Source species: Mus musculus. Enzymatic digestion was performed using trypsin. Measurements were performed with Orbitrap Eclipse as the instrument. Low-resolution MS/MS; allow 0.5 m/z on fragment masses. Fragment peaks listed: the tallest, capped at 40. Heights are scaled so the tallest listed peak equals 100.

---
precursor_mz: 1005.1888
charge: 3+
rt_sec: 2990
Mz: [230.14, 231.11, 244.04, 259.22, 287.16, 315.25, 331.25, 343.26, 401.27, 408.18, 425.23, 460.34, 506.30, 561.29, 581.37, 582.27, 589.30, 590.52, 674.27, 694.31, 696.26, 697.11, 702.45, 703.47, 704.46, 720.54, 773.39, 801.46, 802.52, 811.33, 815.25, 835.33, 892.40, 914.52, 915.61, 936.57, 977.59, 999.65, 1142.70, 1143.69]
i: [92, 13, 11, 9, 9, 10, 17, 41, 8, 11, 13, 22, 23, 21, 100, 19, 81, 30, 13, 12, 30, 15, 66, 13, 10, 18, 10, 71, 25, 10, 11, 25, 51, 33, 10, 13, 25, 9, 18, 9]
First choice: [TMT6plex]-TEELVLLDNGAGADAFK[TMT6plex]DDGVYSR [high]
Molecular formula: C126[13C]8H211N31[15N]2O45; Calculated mass: 3012.5446 Da; Precursor mass error: -0.0 ppm; Explained intensity: 62%; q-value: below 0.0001; Measured neutral mass: 3012.545 Da; Order not shown by the fragments: L7-D8, N9-A11, G12-K17, G20-V21, Y22-R24
Peak assignments:
b1: 331.25
b5²⁺: 401.27
y3-NH3: 408.18
y3: 425.23
b2: 460.34
y4-H2O: 506.30
a3: 561.29
y5: 581.37
y5 iso1: 582.27
b3: 589.30
y6: 696.26
y6 iso1: 697.11
b4: 702.45
b4 iso1: 703.47
b5: 801.46
b5 iso1: 802.52
y7: 811.33
y13²⁺: 815.25
b6: 914.52
b6 iso1: 915.61
y16²⁺: 936.57
b8: 1142.70
b8 iso1: 1143.69